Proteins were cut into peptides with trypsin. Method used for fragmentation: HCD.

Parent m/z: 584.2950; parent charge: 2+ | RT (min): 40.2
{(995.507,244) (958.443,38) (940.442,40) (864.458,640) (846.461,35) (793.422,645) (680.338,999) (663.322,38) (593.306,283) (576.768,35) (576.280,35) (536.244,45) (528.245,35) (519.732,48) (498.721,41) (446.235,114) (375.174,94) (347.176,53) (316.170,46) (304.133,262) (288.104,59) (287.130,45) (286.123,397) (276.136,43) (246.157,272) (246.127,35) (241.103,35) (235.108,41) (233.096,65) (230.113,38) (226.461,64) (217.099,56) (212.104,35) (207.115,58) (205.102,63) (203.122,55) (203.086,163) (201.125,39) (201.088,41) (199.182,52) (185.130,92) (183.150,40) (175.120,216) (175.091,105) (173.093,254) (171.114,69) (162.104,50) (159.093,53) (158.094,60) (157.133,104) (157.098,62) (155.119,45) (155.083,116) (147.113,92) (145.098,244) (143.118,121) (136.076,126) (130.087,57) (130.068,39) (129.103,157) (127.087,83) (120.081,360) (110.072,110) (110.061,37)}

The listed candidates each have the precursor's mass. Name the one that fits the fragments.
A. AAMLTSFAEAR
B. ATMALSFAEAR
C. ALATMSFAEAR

B. The counts of b and y ions that match are 5 for A, 11 for B and 6 for C.

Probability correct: 99%
Interpreted peaks:
| m/z | ion |
|---|---|
| 120.081 | F immonium |
| 145.098 | a2 |
| 155.083 | b2-H2O |
| 157.133 | internal-AL-CO |
| 158.094 | y1-NH3 |
| 173.093 | b2 |
| 175.091 | internal-MA-CO |
| 175.120 | y1 |
| 185.130 | internal-AL |
| 201.088 | internal-AE |
| 201.125 | internal-LS |
| 203.086 | internal-MA |
| 205.102 | internal-TM-CO |
| 207.115 | internal-SF-CO |
| 217.099 | internal-SF-H2O |
| 233.096 | internal-TM |
| 235.108 | internal-SF |
| 246.157 | y2 |
| 276.136 | a3 |
| 286.123 | b3-H2O |
| 304.133 | b3 |
| 316.170 | internal-MAL |
| 347.176 | a4 |
| 375.174 | b4 |
| 446.235 | y4 |
| 576.280 | y5-NH3 |
| 593.306 | y5 |
| 680.338 | y6 |
| 793.422 | y7 |
| 864.458 | y8 |
| 995.507 | y9 |